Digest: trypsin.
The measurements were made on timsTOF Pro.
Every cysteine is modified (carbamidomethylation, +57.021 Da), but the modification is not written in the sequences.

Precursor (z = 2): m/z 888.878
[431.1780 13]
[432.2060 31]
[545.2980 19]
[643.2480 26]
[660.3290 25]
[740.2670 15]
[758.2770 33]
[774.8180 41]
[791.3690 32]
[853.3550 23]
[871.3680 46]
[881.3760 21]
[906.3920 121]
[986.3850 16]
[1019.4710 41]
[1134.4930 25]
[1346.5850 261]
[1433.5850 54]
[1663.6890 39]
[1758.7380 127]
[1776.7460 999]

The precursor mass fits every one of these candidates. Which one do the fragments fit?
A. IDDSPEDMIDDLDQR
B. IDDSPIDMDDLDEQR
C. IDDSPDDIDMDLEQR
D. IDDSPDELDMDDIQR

Option C. Compare the matched b and y ions: 4 for A, 5 for B, 14 for C and 6 for D.

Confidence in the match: 0.99
Identified fragments:
431.1780	b4
545.2980	y4
643.2480	b6
660.3290	y5
740.2670	b7-18
758.2770	b7
774.8180	y13^2
791.3690	y6
853.3550	b8-18
871.3680	b8
906.3920	y7
986.3850	b9
1019.4710	y8
1134.4930	y9
1346.5850	y11
1433.5850	y12
1663.6890	y14
1776.7460	precursor